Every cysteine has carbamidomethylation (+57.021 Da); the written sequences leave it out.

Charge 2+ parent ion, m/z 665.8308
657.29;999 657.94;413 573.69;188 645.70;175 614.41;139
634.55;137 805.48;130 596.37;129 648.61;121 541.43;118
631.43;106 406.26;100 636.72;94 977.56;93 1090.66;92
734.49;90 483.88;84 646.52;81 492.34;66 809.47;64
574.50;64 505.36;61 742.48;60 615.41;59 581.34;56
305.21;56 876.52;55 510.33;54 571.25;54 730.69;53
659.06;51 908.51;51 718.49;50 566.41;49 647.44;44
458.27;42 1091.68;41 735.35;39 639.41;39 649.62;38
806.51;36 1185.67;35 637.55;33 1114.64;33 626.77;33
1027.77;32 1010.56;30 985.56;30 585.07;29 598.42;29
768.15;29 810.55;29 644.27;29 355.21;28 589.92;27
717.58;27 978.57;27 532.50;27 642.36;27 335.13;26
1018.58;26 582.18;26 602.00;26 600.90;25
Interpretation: QALGNENVVACR (0.99)
Elemental formula: C53H91N19O19S
Theoretical neutral mass: 1329.6459 Da
Error: +0.8 ppm
Annotation:
657.29;999[prec-18^2] 657.94;413[none] 573.69;188[none] 645.70;175[none] 614.41;139[none]
634.55;137[none] 805.48;130[none] 596.37;129[b6-17] 648.61;121[none] 541.43;118[none]
631.43;106[none] 406.26;100[y3] 636.72;94[none] 977.56;93[none] 1090.66;92[none]
734.49;90[none] 483.88;84[none] 646.52;81[none] 492.34;66[none] 809.47;64[b8-17]
574.50;64[none] 505.36;61[y4] 742.48;60[none] 615.41;59[none] 581.34;56[none]
305.21;56[none] 876.52;55[none] 510.33;54[none] 571.25;54[none] 730.69;53[none]
659.06;51[none] 908.51;51[b9-17] 718.49;50[y6] 566.41;49[none] 647.44;44[none]
458.27;42[none] 1091.68;41[none] 735.35;39[none] 639.41;39[none] 649.62;38[none]
806.51;36[none] 1185.67;35[y11-17] 637.55;33[none] 1114.64;33[y10-17] 626.77;33[none]
1027.77;32[none] 1010.56;30[none] 985.56;30[none] 585.07;29[none] 598.42;29[none]
768.15;29[none] 810.55;29[b8-17 M+1] 644.27;29[none] 355.21;28[none] 589.92;27[none]
717.58;27[none] 978.57;27[none] 532.50;27[none] 642.36;27[none] 335.13;26[y2]
1018.58;26[y9] 582.18;26[none] 602.00;26[none] 600.90;25[none]

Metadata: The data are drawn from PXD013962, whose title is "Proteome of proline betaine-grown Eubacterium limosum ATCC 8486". The origin of the sample is Eubacterium limosum. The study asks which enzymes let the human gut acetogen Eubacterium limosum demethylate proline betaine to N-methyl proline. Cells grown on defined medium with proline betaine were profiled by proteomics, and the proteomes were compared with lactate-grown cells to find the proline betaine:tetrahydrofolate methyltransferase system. The sample: strain: ATCC 8486; material: cells; medium: defined medium with 50 mM proline betaine; treatment: growth substrate proline betaine. Protein cleavage by trypsin. Spectra from Orbitrap Fusion. Fragment m/z values are accurate only to about 0.5.